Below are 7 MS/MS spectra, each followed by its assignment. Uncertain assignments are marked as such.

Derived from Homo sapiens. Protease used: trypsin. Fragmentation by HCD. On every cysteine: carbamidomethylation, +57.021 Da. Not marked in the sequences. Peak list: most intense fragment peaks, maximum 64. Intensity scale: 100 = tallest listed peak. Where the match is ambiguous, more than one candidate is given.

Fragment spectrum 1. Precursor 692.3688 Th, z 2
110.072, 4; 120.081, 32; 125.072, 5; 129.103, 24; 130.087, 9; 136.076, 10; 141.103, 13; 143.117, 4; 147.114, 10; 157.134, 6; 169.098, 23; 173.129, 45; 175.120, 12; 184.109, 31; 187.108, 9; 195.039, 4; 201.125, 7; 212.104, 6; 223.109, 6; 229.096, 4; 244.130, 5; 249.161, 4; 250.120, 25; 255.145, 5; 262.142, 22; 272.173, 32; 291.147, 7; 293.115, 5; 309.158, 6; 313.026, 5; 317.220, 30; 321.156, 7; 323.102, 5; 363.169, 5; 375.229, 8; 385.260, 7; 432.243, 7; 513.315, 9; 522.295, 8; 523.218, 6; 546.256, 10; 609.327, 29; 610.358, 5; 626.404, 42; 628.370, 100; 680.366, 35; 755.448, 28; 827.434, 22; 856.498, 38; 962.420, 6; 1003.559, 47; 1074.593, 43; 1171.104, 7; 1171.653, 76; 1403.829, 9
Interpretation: N[Deamidated]PPAFTELQLPR 0.70; or NPPAFTELQLPR at M+1 0.25
The 1 Da shift has two readings: isotope or deamidation.
Labelled peaks (first sequence):
| m/z | ion |
|---|---|
| 120.08 | imm. F |
| 175.12 | y1 |
| 255.15 | y2-NH3 |
| 272.17 | y2 |
| 293.12 | b3-NH3 |
| 363.17 | b4-H2O |
| 385.26 | y3 |
| 513.32 | y4 |
| 546.26 | internal PAFTE |
| 626.40 | y5 |
| 755.45 | y6 |
| 856.50 | y7 |
| 1003.56 | y8 |
| 1074.59 | y9 |
| 1171.65 | y10 |

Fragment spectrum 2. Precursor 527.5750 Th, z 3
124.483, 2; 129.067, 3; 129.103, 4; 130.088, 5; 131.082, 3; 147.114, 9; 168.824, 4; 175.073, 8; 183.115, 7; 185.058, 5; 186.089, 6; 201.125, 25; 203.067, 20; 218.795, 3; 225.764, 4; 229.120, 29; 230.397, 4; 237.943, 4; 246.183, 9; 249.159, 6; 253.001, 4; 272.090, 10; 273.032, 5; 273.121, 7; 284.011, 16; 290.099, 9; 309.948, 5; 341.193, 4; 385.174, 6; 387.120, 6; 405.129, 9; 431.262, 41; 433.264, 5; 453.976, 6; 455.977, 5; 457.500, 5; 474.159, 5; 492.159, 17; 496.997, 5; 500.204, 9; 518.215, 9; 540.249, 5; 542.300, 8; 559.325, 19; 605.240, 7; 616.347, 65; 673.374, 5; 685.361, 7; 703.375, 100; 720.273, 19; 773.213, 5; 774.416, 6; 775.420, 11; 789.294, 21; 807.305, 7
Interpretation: LDSSDSDSASGQGQVK 0.99
Labelled peaks:
| m/z | ion |
|---|---|
| 129.10 | y1-H2O |
| 130.09 | y1-NH3 |
| 147.11 | y1 |
| 175.07 | internal SS |
| 185.06 | internal DS-H2O |
| 186.09 | internal GQ |
| 201.13 | a2 |
| 203.07 | internal DS |
| 229.12 | b2 |
| 246.18 | y2 |
| 272.09 | internal DSS-H2O |
| 273.12 | internal SGQ |
| 290.10 | internal DSS |
| 385.17 | b4-H2O |
| 405.13 | internal DSSD |
| 431.26 | y4 |
| 500.20 | b5-H2O |
| 518.22 | b5 |
| 542.30 | y5-NH3 |
| 559.33 | y5 |
| 605.24 | b6 |
| 616.35 | y6 |
| 685.36 | y7-H2O |
| 703.38 | y7 |
| 720.27 | b7 |
| 774.42 | y8 |
| 789.29 | b8-H2O |
| 807.31 | b8 |

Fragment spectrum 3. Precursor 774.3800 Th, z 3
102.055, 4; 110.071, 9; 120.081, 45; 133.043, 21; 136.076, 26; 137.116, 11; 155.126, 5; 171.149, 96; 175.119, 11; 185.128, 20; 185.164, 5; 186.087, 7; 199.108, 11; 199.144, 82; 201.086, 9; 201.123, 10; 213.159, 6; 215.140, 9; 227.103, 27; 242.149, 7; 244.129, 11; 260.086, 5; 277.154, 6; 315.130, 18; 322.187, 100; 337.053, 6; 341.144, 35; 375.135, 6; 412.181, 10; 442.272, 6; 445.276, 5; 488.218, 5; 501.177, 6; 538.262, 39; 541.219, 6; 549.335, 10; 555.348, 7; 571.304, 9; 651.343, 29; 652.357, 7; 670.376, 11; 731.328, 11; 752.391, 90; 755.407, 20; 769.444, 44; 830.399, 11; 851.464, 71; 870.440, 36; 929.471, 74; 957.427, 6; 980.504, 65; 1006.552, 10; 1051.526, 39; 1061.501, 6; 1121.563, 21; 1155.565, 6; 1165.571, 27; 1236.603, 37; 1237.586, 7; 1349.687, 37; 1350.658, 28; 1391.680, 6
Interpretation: VVDKIDVCPENAEVTLTDFR at M+1 0.65; or VVDKIDVCPEN[Deamidated]AEVTLTDFR 0.25
The 1 Da shift has two readings: isotope or deamidation.
Labelled peaks (first sequence):
| m/z | ion |
|---|---|
| 102.06 | imm. E |
| 120.08 | imm. F |
| 133.04 | imm. C(cam) |
| 171.15 | a2 |
| 175.12 | y1 |
| 186.09 | internal NA |
| 199.11 | internal PE-CO |
| 199.14 | b2 |
| 201.09 | internal AE |
| 201.12 | internal VT |
| 215.14 | internal TL |
| 227.10 | internal PE |
| 244.13 | internal DK |
| 315.13 | internal ENA |
| 322.19 | y2 |
| 341.14 | internal PEN |
| 375.14 | internal DVC |
| 412.18 | internal PENA |
| 442.27 | b4 |
| 488.22 | internal IDVC |
| 501.18 | internal CPEN |
| 538.26 | y4 |
| 555.35 | b5 |
| 651.34 | y5 |
| 652.36 | b6-H2O |
| 670.38 | b6 |
| 752.39 | y6 |
| 769.44 | b7 |
| 851.46 | y7 |
| 929.47 | b8 |
| 980.50 | y8 |
| 1051.53 | y9 |
| 1061.50 | y18(2+) |
| 1155.57 | b10 |
| 1165.57 | y10 |
| 1391.68 | y12 |

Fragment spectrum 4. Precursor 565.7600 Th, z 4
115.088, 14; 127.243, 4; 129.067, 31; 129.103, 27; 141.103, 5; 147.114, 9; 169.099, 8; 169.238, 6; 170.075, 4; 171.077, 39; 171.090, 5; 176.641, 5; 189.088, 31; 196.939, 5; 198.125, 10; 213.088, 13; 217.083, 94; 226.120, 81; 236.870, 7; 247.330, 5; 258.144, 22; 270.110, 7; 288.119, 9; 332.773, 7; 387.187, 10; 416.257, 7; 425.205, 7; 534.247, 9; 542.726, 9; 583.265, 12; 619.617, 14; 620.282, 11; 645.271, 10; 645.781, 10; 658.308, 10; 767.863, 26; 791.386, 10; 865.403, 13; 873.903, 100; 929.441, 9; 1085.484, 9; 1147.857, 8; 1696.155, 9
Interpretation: TDAPQPDVKEEEEEKEEEK at M+1 0.80; or TDAPQ[Deamidated]PDVKEEEEEKEEEK 0.10
The 1 Da shift has two readings: isotope or deamidation.
Labelled peaks (first sequence):
| m/z | ion |
|---|---|
| 129.10 | y1-H2O |
| 141.10 | internal AP-CO |
| 147.11 | y1 |
| 169.10 | internal AP |
| 189.09 | a2 |
| 198.13 | internal PQ-CO |
| 213.09 | internal PD |
| 217.08 | b2 |
| 226.12 | internal PQ |
| 258.14 | y2-H2O |
| 270.11 | b3-H2O |
| 288.12 | b3 |
| 387.19 | y3-H2O |
| 534.25 | y4 |
| 645.27 | y10-H2O(2+) |
| 767.86 | y12(2+) |
| 791.39 | y6 |
| 873.90 | y14(2+) |

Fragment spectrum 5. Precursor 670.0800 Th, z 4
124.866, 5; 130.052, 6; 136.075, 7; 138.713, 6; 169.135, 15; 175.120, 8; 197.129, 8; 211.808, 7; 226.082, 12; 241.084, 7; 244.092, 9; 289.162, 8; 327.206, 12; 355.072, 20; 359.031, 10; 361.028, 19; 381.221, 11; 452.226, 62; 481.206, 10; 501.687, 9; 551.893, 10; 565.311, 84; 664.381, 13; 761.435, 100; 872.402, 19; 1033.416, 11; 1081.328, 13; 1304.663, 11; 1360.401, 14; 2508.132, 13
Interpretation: IFHDLDMLTTVQEENEPVIYNR at M+1 0.35; or IFHDLDMLTTVQEEN[Deamidated]EPVIYNR 0.30; or IFHDLDMLTTVQ[Deamidated]EENEPVIYNR 0.25
Labelled peaks (first sequence):
| m/z | ion |
|---|---|
| 136.08 | imm. Y |
| 169.14 | internal PV-CO |
| 175.12 | y1 |
| 197.13 | internal PV |
| 226.08 | internal EN-H2O |
| 244.09 | internal EN |
| 289.16 | y2 |
| 381.22 | y6(2+) |
| 452.23 | y3 |
| 481.21 | internal HDLD |
| 565.31 | y4 |
| 664.38 | y5 |
| 761.44 | y6 |
| 872.40 | b7 |

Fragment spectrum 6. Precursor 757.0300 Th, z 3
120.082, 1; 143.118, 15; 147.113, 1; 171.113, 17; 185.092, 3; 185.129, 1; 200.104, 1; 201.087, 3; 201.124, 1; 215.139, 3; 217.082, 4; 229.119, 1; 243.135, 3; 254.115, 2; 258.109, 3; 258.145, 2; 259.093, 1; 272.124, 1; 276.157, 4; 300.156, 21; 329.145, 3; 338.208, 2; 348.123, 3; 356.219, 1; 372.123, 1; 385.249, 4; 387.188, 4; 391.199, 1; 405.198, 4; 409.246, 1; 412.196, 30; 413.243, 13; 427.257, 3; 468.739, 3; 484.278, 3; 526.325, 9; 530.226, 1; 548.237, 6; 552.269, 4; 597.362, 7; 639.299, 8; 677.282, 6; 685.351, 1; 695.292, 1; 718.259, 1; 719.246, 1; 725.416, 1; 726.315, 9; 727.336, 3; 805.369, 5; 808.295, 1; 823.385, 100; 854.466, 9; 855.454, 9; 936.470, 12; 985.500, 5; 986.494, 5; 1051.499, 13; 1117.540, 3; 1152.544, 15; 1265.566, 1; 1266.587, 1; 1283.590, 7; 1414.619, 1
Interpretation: AVEILAQEMMTDLPSSFEEK at M+1 0.75; or AVEILAQ[Deamidated]EMMTDLPSSFEEK 0.15
The 1 Da shift has two readings: isotope or deamidation.
Labelled peaks (first sequence):
| m/z | ion |
|---|---|
| 120.08 | imm. F |
| 143.12 | a2 |
| 147.11 | y1 |
| 171.11 | b2 |
| 185.09 | internal PS |
| 185.13 | internal LA |
| 200.10 | internal AQ |
| 201.12 | internal VE-CO |
| 215.14 | internal EI-CO |
| 217.08 | internal TD |
| 229.12 | internal VE |
| 243.14 | internal EI |
| 254.12 | internal PSS-H2O |
| 258.11 | internal QE |
| 258.15 | y2-H2O |
| 259.09 | internal EE |
| 272.12 | internal PSS |
| 276.16 | y2 |
| 300.16 | b3 |
| 329.15 | internal AQE |
| 338.21 | internal EIL-H2O |
| 348.12 | internal MTD |
| 356.22 | internal EIL |
| 385.25 | a4 |
| 387.19 | y3-H2O |
| 405.20 | y3 |
| 412.20 | y7(2+) |
| 413.24 | b4 |
| 427.26 | internal EILA |
| 468.74 | y8(2+) |
| 526.33 | b5 |
| 548.24 | internal PSSFE |
| 552.27 | y4 |
| 597.36 | b6 |
| 639.30 | y5 |
| 677.28 | internal PSSFEE |
| 725.42 | b7 |
| 805.37 | y7-H2O |
| 823.39 | y7 |
| 854.47 | b8 |
| 936.47 | y8 |
| 985.50 | b9 |
| 1051.50 | y9 |
| 1152.54 | y10 |
| 1265.57 | y11-H2O |
| 1283.59 | y11 |
| 1414.62 | y12 |

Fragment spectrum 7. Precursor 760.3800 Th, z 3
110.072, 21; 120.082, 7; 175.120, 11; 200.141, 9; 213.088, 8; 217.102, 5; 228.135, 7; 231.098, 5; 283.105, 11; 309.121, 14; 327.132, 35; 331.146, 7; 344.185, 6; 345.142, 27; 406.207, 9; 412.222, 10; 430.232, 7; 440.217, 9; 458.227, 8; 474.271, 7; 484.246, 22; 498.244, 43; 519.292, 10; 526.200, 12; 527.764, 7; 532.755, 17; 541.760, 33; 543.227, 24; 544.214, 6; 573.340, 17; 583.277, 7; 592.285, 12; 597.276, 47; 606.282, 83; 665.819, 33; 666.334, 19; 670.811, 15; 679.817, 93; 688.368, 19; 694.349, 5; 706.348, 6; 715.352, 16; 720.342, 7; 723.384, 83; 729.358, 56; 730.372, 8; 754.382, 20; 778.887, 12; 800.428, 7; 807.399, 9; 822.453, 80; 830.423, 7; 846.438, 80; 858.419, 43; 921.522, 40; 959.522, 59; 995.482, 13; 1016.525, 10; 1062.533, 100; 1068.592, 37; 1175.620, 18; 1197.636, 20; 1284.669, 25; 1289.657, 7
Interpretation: AAVRMAEEHSEFVVGFISGSR 0.90
Labelled peaks:
| m/z | ion |
|---|---|
| 110.07 | imm. H |
| 120.08 | imm. F |
| 175.12 | y1 |
| 406.21 | y4 |
| 498.24 | b9(2+) |
| 519.29 | y5 |
| 532.76 | b10-H2O(2+) |
| 541.76 | b10(2+) |
| 597.28 | b11-H2O(2+) |
| 606.28 | b11(2+) |
| 670.81 | b12-H2O(2+) |
| 679.82 | b12(2+) |
| 720.34 | b13-H2O(2+) |
| 723.38 | y7 |
| 729.36 | b13(2+) |
| 754.38 | p-H2O(3+) |
| 778.89 | b14(2+) |
| 807.40 | b15(2+) |
| 822.45 | y8 |
| 830.42 | a8 |
| 858.42 | b8 |
| 921.52 | y9 |
| 995.48 | b9 |
| 1068.59 | y10 |
| 1197.64 | y11 |
| 1284.67 | y12 |